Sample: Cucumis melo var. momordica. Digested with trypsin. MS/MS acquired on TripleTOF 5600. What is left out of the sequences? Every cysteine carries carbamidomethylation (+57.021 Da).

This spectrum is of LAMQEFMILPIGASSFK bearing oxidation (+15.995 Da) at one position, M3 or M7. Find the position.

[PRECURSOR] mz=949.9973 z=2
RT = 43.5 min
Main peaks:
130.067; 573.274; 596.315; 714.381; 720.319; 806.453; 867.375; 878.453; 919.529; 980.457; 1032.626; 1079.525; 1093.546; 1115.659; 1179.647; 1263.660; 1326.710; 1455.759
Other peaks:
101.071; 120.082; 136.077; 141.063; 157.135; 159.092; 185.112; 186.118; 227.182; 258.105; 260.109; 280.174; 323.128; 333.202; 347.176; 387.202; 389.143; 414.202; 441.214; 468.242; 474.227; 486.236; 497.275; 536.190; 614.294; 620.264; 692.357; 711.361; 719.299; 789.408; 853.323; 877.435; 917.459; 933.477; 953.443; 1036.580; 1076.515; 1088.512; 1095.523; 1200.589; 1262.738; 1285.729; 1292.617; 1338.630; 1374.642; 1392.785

Supporting ion data: y11+ at 1179.647, y12+ at 1326.710 and y13+ at 1455.759. Fit: M7, not M3. So it is M7: LAMQEFM[+15.9949]ILPIGASSFK.

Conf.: 99%
Peaks accounted for: 101.071 immonium Q, 120.082 immonium F, 157.135 a2+, 260.109 int. MQ, 468.242 y4+, 573.274 b5+, 596.315 y6+, 692.357 y7-NH3+, 789.408 y8-NH3+, 806.453 y8+, 867.375 b7+, 919.529 y9+, 980.457 b8+, 1032.626 y10+, 1076.515 b9-NH3+, 1093.546 b9+, 1179.647 y11+, 1326.710 y12+, 1455.759 y13+